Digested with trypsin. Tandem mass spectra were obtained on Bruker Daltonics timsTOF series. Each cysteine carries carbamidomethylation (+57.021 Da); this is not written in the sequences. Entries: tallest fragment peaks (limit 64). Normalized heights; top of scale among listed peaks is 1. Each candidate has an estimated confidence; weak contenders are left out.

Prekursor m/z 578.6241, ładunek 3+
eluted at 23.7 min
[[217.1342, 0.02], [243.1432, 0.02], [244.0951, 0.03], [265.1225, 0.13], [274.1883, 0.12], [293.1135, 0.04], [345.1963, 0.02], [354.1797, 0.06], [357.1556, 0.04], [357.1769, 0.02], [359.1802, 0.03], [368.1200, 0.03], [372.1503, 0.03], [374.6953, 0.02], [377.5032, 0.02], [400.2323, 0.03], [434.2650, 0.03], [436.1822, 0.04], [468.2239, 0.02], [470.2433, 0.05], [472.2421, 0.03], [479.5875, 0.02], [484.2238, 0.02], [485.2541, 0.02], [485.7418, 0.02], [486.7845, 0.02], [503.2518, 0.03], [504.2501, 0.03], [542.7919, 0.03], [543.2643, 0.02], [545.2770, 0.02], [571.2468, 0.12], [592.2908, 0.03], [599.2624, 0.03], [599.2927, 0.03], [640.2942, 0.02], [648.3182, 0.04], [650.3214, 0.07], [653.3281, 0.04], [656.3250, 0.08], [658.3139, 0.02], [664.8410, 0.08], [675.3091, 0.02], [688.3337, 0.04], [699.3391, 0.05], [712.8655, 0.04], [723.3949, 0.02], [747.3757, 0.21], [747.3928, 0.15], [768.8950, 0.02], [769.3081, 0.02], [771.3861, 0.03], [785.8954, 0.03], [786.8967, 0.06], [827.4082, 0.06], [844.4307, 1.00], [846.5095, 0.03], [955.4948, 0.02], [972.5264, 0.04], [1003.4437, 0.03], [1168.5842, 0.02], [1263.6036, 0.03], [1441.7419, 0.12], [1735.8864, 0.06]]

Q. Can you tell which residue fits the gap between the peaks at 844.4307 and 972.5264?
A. The interval measures 128.0957 and matches lysine (K), residue mass 128.0950.

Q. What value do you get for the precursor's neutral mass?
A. Applying (m/z − 1.00728) × 3 yields 1732.850 Da.

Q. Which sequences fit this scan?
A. YEINNQKPPFNDVR [confident]

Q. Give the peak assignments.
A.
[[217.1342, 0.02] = unassigned, [243.1432, 0.02] = unassigned, [244.0951, 0.03] = unassigned, [265.1225, 0.13] = a2, [274.1883, 0.12] = y2, [293.1135, 0.04] = b2, [345.1963, 0.02] = unassigned, [354.1797, 0.06] = unassigned, [357.1556, 0.04] = unassigned, [357.1769, 0.02] = internal-EIN, [359.1802, 0.03] = unassigned, [368.1200, 0.03] = unassigned, [372.1503, 0.03] = unassigned, [374.6953, 0.02] = unassigned, [377.5032, 0.02] = unassigned, [400.2323, 0.03] = unassigned, [434.2650, 0.03] = unassigned, [436.1822, 0.04] = unassigned, [468.2239, 0.02] = unassigned, [470.2433, 0.05] = unassigned, [472.2421, 0.03] = unassigned, [479.5875, 0.02] = unassigned, [484.2238, 0.02] = unassigned, [485.2541, 0.02] = y4-H2O, [485.7418, 0.02] = b8-NH3++, [486.7845, 0.02] = unassigned, [503.2518, 0.03] = y4, [504.2501, 0.03] = unassigned, [542.7919, 0.03] = unassigned, [543.2643, 0.02] = unassigned, [545.2770, 0.02] = unassigned, [571.2468, 0.12] = internal-PPFND, [592.2908, 0.03] = unassigned, [599.2624, 0.03] = unassigned, [599.2927, 0.03] = y10-NH3++, [640.2942, 0.02] = unassigned, [648.3182, 0.04] = unassigned, [650.3214, 0.07] = y5, [653.3281, 0.04] = unassigned, [656.3250, 0.08] = y11-NH3++, [658.3139, 0.02] = unassigned, [664.8410, 0.08] = y11++, [675.3091, 0.02] = unassigned, [688.3337, 0.04] = unassigned, [699.3391, 0.05] = unassigned, [712.8655, 0.04] = y12-NH3++, [723.3949, 0.02] = unassigned, [747.3757, 0.21] = y6, [747.3928, 0.15] = unassigned, [768.8950, 0.02] = unassigned, [769.3081, 0.02] = unassigned, [771.3861, 0.03] = b13-H2O++, [785.8954, 0.03] = y13++, [786.8967, 0.06] = unassigned, [827.4082, 0.06] = y7-NH3, [844.4307, 1.00] = y7, [846.5095, 0.03] = unassigned, [955.4948, 0.02] = y8-NH3, [972.5264, 0.04] = y8, [1003.4437, 0.03] = unassigned, [1168.5842, 0.02] = unassigned, [1263.6036, 0.03] = unassigned, [1441.7419, 0.12] = y12, [1735.8864, 0.06] = unassigned]

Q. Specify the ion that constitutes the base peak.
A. The signal at m/z 844.4307 corresponds to y7, namely the last 7 residues (PPFNDVR), charge 1+.

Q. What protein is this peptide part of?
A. Periplasmic oligopeptide-binding protein OppA (oppA, P23843, Escherichia coli), residues 301 to 314.